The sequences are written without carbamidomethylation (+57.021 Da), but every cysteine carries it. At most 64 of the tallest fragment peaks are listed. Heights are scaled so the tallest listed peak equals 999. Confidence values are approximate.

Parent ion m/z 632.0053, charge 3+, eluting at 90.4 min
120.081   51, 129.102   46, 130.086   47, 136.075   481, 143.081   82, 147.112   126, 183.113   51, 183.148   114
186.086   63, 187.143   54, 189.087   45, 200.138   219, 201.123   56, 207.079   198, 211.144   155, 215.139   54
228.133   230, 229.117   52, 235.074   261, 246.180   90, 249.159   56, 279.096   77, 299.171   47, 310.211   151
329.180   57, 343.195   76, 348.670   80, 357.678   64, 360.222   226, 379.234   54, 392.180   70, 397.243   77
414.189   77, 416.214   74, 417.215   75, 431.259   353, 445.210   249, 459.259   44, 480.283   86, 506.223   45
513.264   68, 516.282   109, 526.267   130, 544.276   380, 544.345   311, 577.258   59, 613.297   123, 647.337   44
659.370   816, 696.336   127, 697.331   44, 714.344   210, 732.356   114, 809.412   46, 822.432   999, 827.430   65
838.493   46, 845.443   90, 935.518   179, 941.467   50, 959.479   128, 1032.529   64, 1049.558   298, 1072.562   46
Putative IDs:
1. M(+15.99)SPLVSTLNLYDIANVK | 99%
Calculated monoisotopic mass: 1892.9918 Da
Error: +1.2 ppm
Bonds covered: 13 of 16
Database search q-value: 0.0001
Residues whose order the peaks leave open: M1-S2, P3-L4, S6-T7
Ions assigned:
- 129.102: y1-H2O
- 130.086: y1-NH3
- 136.075: imm(Y)
- 147.112: y1
- 183.148: PL-CO internal
- 186.086: AN internal
- 187.143: TL-CO internal
- 189.087: ST internal
- 200.138: LN-CO internal
- 201.123: DI-CO internal
- 207.079: a2
- 211.144: PL internal
- 215.139: TL internal
- 228.133: LN internal
- 229.117: DI internal
- 235.074: b2
- 246.180: y2
- 279.096: YD internal
- 299.171: IAN internal
- 310.211: PLV internal
- 329.180: TLN internal
- 343.195: y3-NH3
- 360.222: y3
- 392.180: LYD internal
- 397.243: SPLV internal
- 416.214: STLN internal
- 417.215: a4
- 431.259: y4
- 445.210: b4
- 459.259: y8-H2O²⁺
- 480.283: b5-CH4SO
- 506.223: NLYD internal
- 516.282: y9-H2O²⁺
- 526.267: b5-H2O
- 544.276: b5
- 544.345: y5
- 613.297: b6-H2O
- 659.370: y6
- 714.344: b7-H2O
- 732.356: b7
- 822.432: y7
- 827.430: b8-H2O
- 845.443: b8
- 935.518: y8
- 941.467: b9-H2O
- 959.479: b9
- 1032.529: y9-NH3
- 1049.558: y9
- 1072.562: b10

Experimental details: Organism(s): Marchantia polymorpha. Recorded for this sample: run type: fraction series; material: thallus with rhizoids; pooled conditions: Tak-1, Tak-2, Mpfer-1, Mpmri-1; extract: strong cation exchange fractionation; fraction: SCX fraction 7. Proteins were subjected to digestion with trypsin. Instrument = Q Exactive Plus; fragmentation = HCD.